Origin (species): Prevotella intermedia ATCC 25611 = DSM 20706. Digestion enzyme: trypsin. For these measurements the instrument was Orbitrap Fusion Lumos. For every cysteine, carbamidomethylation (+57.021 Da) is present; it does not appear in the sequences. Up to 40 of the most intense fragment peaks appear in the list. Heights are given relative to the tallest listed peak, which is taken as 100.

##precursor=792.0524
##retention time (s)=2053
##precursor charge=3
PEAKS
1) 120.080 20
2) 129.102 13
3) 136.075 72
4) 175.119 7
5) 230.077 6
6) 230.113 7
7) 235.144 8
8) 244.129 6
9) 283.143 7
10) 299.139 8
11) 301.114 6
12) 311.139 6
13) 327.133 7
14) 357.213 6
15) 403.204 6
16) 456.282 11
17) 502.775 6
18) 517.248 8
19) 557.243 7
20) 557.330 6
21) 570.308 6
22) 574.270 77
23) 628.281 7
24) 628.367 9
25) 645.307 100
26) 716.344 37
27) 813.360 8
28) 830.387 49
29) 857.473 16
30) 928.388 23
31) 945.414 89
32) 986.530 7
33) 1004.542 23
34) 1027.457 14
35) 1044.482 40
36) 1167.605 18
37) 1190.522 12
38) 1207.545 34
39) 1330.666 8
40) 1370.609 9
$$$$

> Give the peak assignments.
mz,ion
175.12,y(1)
403.20,y(3)
517.25,y(4)
574.27,y(5)
645.31,y(6)
716.34,y(7)
830.39,y(8)
945.41,y(9)
1044.48,y(10)
1207.55,y(11)
1370.61,y(12)
357.21,b(3)
456.28,b(4)
557.33,b(5)
628.37,b(6)
857.47,b(8)
1004.54,b(9)
502.78,b(9)^2
1167.61,b(10)
1330.67,b(11)
557.24,y(5)-NH3
628.28,y(6)-NH3
813.36,y(8)-NH3
928.39,y(9)-NH3
1027.46,y(10)-NH3
1190.52,y(11)-NH3
986.53,b(9)-H2O
230.08,int DN
230.11,int TQ
244.13,int DK
283.14,int FY-CO
299.14,int YY-CO
301.11,int DNA
311.14,int FY
327.13,int YY
120.08,immonium F
136.08,immonium Y

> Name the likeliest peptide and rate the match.
1. IDKVTATQFYYVDNAAGNNNR, secure

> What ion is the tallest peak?
At m/z 645.307: y(6), corresponding to the last 6 residues (AGNNNR), charge 1+.

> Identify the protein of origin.
Cleaved adhesin domain-containing protein (PIOMA14_II_0220, A0A0T7ANW0), residues 1399 to 1419; the same sequence is also encoded elsewhere (other genes: 7).